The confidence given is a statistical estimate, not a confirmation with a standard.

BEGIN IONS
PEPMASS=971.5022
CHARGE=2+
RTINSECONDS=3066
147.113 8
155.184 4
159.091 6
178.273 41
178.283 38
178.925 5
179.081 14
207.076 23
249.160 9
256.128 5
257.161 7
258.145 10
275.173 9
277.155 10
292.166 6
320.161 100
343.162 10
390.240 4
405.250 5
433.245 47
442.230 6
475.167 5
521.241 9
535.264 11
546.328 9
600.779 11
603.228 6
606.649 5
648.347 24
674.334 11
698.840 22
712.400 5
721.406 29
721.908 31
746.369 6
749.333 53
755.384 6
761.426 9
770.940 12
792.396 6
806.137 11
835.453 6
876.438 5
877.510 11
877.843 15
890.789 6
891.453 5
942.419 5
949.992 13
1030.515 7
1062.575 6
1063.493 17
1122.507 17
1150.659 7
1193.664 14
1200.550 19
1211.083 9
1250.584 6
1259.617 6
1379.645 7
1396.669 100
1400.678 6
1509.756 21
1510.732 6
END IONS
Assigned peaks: 147.113 = y1, 275.173 = y2, 521.241 = y4, 749.333 = y6, 1063.493 = y9, 1200.550 = y10, 600.779 = y10 2+, 1396.669 = y12, 698.840 = y12 2+, 1509.756 = y13, 755.384 = y13 2+, 207.076 = b1, 320.161 = b2, 433.245 = b3, 546.328 = b4, 1193.664 = b10, 257.161 = y2-H2O, 258.145 = y2-NH3, 1379.645 = y12-NH3, 746.369 = y13-H2O 2+, 1062.575 = b9-H2O, 179.081 = a1, 292.166 = a2, 405.250 = a3, 475.167 = int PMMD, 535.264 = int PVHSN, 603.228 = int PMMDQ, 648.347 = int PVHSNI
Sequences that fit:
- (carb)-YLILPVHSNIPMMDQK (confidence 0.90)
Elemental formula: C87H140N22O24S2; Backbone bonds with an ion: 10 of 15; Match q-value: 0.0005; Neutral mass: 1940.990 Da; Stretches of unproven order: P5-V6, S8-I10, P11-M12, M13-D14

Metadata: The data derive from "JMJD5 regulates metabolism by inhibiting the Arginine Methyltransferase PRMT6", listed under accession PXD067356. The study's record names Homo sapiens and Mus musculus. The study asks how the dioxygenase JMJD5 acts on its targets and identifies arginine hydroxylation of ISY1, which then inhibits PRMT6. These runs analyse ISY1 in the presence of wild-type or catalytically dead JMJD5, in triplicate, presumably to detect the JMJD5-dependent hydroxylation. The sample: genotype: JMJD5 wild type. Proteins were subjected to digestion with trypsin. The peptide ions were fragmented by HCD; the mass spectrometer was Orbitrap Fusion Lumos.